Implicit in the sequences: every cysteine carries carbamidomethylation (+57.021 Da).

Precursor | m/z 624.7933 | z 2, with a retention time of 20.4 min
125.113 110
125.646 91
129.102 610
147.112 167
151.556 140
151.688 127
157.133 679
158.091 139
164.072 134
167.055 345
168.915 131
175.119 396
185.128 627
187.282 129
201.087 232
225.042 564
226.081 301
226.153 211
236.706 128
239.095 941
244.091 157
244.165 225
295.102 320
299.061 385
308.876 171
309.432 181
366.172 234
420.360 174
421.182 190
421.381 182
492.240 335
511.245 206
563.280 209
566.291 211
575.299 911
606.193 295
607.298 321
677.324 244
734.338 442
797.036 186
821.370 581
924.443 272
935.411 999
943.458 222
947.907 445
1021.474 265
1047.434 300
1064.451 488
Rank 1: LAENSGNASTER, 99%
Modified residues: none
Molecular formula: C48H81N17O22
Calculated monoisotopic mass: 1247.5742 Da
Error: -1.7 ppm
Matched intensity: 35%
Bonds covered: 8 of 11
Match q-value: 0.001
Source protein: Isoform 9 of Adhesion G-protein coupled receptor G2 (ADGRG2, Q8IZP9-9)
Protein positions: 901-912
Neutral mass: 1247.572 Da
Peak labels:
175.119  y1
492.240  y4
563.280  y5
677.324  y6
734.338  y7
821.370  y8
935.411  y9
1064.451  y10
185.128  b2
158.091  y1-NH3
1047.434  y10-NH3
157.133  a2

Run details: Species of origin: Homo sapiens. Recorded for this sample: strain: HEK 293 Jump In T-REx; material: cells; genotype: overexpression of strep-HA-tagged SLC15A3; treatment: doxycycline induction; dose: 1 µg/mL doxycycline; time: 24 h induction; medium: high-glucose DMEM with 10% FBS; extract: StrepTactin affinity purification. Digestion protease: trypsin. Acquisition details: instrument Q Exactive, fragmentation HCD.